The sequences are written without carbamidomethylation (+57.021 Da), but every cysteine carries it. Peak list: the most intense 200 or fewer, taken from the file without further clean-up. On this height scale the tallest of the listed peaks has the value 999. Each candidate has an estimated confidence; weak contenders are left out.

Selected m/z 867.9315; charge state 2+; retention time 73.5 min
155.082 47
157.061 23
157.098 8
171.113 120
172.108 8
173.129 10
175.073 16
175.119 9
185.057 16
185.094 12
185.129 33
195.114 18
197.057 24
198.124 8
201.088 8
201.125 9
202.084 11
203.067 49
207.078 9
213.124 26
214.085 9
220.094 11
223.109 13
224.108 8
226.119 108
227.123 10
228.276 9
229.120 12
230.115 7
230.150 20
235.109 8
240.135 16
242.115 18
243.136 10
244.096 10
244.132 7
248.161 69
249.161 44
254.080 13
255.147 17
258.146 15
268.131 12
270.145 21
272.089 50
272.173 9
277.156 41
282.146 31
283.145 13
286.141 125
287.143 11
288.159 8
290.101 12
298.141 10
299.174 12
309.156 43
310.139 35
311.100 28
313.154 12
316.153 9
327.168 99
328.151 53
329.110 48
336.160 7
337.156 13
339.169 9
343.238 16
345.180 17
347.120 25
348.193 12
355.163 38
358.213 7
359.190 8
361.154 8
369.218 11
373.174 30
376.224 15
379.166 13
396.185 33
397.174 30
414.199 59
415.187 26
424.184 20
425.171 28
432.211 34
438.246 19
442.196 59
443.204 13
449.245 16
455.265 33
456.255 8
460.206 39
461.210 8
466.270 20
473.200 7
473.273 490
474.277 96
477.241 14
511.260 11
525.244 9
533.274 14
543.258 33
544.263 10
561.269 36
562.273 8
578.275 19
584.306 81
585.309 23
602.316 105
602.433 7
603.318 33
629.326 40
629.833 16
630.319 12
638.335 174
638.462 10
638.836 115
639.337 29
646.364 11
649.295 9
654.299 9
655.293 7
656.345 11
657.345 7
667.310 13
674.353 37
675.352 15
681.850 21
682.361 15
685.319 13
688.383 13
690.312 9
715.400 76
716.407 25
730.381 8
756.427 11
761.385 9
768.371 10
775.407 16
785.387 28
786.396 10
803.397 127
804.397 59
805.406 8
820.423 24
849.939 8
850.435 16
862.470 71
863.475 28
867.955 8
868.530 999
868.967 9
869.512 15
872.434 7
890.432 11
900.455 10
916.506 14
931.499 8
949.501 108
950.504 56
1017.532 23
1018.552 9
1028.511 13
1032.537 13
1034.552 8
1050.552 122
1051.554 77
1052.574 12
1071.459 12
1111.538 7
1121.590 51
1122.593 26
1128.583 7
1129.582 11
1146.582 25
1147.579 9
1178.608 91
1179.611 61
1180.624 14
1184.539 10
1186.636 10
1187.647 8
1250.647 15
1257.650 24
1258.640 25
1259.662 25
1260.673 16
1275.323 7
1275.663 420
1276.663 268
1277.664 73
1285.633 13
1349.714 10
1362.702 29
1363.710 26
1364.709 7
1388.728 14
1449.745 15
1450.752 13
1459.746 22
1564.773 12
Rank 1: GLDSSPGATSFIEPQTK (near certain, 99%)
Molecular formula: C75H119N19O28 | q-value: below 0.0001 | Order taken from the database: G1-L2, T16-K17
Ion assignments:
155.082,int PG
157.061,int SS-H2O
157.098,int SP-CO
171.113,b2
175.073,int SS
185.057,int DS-H2O
185.094,int SP
198.124,int PQ-CO
201.125,int LD-CO
203.067,int DS
226.119,int PQ
227.123,int PQ 13C
229.120,int LD
230.115,int QT
230.150,y2-H2O
235.109,int SF
242.115,int SPG
243.136,int IE
248.161,y2
258.146,a3
268.131,b3-H2O
272.089,int DSS-H2O
286.141,b3
287.143,b3 13C
290.101,int DSS
298.141,int LDS-H2O
309.156,int PQT-H2O
313.154,int SPGA
316.153,int LDS
327.168,int PQT
336.160,int TSF
345.180,a4
355.163,b4-H2O
358.213,y3-H2O
359.190,y3-NH3
373.174,b4
376.224,y3
414.199,int PGATS
432.211,a5
442.196,b5-H2O
443.204,b5-H2O 13C
455.265,y4-H2O
460.206,b5
461.210,b5 13C
473.273,y4
474.277,y4 13C
561.269,int PGATSF
562.273,int PGATSF 13C
584.306,y5-H2O
585.309,y5-H2O 13C
602.316,y5
603.318,y5 13C
629.326,y12-H2O^2
629.833,y12-H2O^2 13C
638.335,y12^2
638.836,y12^2 13C
639.337,y12^2 13C2
667.310,b8-H2O
681.850,y13^2
685.319,b8
715.400,y6
716.407,y6 13C
862.470,y7
863.475,y7 13C
931.499,y8-H2O
949.501,y8
950.504,y8 13C
1032.537,y9-H2O
1050.552,y9
1051.554,y9 13C
1121.590,y10
1122.593,y10 13C
1178.608,y11
1179.611,y11 13C
1180.624,y11 13C2
1257.650,y12-H2O
1258.640,y12-NH3
1275.663,y12
1276.663,y12 13C
1277.664,y12 13C2
1362.702,y13
1363.710,y13 13C
1364.709,y13 13C2
Probably mixed in: YLAELETLDCGKPVK (2+), giving b2 277.156, y3 343.238, b3 348.193, y6 688.383, y10 1146.582, y13 1459.746

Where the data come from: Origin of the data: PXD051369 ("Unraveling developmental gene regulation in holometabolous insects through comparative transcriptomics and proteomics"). Sampled organism(s): Bombyx mori. Sample details: material: whole animal; time: pupa, day 3 post-pupation; stage: pupa. Enzymatic digestion was performed using trypsin. How were the spectra acquired? On Orbitrap Exploris 480, using HCD.